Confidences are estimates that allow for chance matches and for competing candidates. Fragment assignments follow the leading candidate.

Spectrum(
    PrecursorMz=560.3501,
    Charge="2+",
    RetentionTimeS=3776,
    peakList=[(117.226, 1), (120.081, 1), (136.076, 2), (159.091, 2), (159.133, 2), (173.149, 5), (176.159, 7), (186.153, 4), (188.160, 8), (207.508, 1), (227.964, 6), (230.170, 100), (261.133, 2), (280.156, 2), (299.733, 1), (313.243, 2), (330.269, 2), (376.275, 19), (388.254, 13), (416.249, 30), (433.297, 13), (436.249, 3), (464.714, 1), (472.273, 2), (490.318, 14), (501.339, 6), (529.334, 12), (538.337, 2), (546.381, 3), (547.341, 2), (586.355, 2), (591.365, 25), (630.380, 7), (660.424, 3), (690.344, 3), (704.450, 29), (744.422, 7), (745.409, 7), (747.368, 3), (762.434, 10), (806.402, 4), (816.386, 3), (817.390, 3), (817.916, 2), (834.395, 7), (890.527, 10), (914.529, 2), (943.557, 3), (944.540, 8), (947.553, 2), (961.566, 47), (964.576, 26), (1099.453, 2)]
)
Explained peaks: 376.275 = y1, 433.297 = y2, 490.318 = y3, 547.341 = y4, 660.424 = y5, 630.380 = b4, 744.422 = b6, 230.170 = tag ion
Proposed peptide: (+229.16)-VMLGGGK(+229.16) - probable
Modified residues: a TMT 6/10/11-plex tag on the N-terminus and a TMT 6/10/11-plex tag on K7; Formula: C44[13C]8H92N10[15N]2O12S; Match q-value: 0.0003; Source protein: alkaline phosphatase (Alp9, Q9VRM9); Organism: Drosophila melanogaster

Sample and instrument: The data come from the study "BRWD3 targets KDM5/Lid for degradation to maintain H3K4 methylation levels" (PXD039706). organism=Drosophila melanogaster. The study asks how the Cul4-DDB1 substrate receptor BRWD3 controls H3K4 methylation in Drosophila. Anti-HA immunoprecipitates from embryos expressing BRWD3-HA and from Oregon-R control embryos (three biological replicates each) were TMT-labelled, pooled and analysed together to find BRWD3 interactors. Experimental condition: material: embryos; time: 18-24 h after egg laying; extract: anti-HA immunoprecipitation; mixed conditions: BRWD3-HA IP and Oregon-R control IP, 3 replicates each. Digestion enzyme: trypsin. Instrument: Orbitrap Fusion (fragmentation by HCD).